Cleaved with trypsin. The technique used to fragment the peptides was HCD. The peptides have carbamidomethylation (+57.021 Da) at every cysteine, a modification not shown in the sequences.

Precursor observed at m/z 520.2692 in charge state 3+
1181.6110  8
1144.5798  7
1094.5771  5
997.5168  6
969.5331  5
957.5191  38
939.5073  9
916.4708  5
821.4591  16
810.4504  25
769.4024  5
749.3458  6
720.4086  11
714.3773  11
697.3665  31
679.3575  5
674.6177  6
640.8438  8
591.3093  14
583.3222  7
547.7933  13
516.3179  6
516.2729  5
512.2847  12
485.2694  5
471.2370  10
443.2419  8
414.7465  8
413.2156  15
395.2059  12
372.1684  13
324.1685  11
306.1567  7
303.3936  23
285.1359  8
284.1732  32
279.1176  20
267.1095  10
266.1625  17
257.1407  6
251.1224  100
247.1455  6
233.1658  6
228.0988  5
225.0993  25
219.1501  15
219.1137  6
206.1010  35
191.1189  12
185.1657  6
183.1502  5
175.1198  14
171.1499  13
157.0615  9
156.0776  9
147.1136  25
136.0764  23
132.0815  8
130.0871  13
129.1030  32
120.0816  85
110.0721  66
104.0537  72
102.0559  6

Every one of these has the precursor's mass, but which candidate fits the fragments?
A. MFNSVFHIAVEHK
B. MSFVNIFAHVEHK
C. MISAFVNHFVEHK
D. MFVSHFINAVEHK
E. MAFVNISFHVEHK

Option D: MFVSHFINAVEHK.

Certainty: 0.99
Peak labels:
mz,ion
251.1224,a2
120.0816,immonium F
104.0537,immonium M
110.0721,immonium H
957.5191,y8
284.1732,y2
129.1030,y1-H2O
697.3665,y6
810.4504,y7
147.1136,y1
225.0993,SH internal
279.1176,b2
266.1625,y2-H2O
413.2156,y3
219.1501,FV-CO internal
591.3093,y10 2+
547.7933,y9 2+
372.1684,SHF internal
130.0871,y1-NH3
512.2847,y4
395.2059,y3-H2O
324.1685,VSH internal
714.3773,y12 2+
471.2370,FVSH internal
267.1095,EH internal
939.5073,y8-H2O
640.8438,y11 2+
285.1359,HF internal
1181.6110,y10
306.1567,VSH-H2O internal
583.3222,y5
749.3458,b6
247.1455,FV internal
257.1407,HF-CO internal
102.0559,immonium E
1094.5771,y9
679.3575,y6-H2O